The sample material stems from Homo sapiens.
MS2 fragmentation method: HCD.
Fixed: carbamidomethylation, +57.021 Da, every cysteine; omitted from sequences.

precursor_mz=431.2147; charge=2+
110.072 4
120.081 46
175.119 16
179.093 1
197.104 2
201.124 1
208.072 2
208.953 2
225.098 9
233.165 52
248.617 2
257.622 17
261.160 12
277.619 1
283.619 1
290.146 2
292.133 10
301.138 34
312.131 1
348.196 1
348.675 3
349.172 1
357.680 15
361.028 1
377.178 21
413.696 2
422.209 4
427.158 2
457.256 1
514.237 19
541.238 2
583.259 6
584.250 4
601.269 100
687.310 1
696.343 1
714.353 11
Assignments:
- 175.12: y1 +R
- 290.15: y2 +D
- 377.18: y3 +S
- 514.24: y4 +H
- 257.62: y4 2+
- 601.27: y5 +S
- 301.14: y5 2+
- 714.35: y6 +L
- 357.68: y6 2+
- 261.16: b2 +FL
- 348.20: b3 +S
- 687.31: b6 +HSD
- 248.62: y4-H2O 2+
- 583.26: y5-H2O
- 292.13: y5-H2O 2+
- 696.34: y6-H2O
- 348.68: y6-H2O 2+
- 233.17: a2
- 422.21: prec-H2O 2+
- 197.10: internal-SH-CO
- 201.12: internal-LS
- 225.10: internal-SH
- 312.13: internal-SHS
- 427.16: internal-SHSD
- 110.07: imm. H
- 120.08: imm. F
Best match: FLSHSDR, 99%
Modified residues: none; Chemical formula: C37H56N12O12; Monoisotopic mass: 860.4141 Da; Error: +0.9 ppm; Share of listed intensity explained: 96%; Protein match: Cyclin-dependent kinase 19 (CDK19, Q9BWU1); Position in protein: 85-91; Neutral mass: 860.415 Da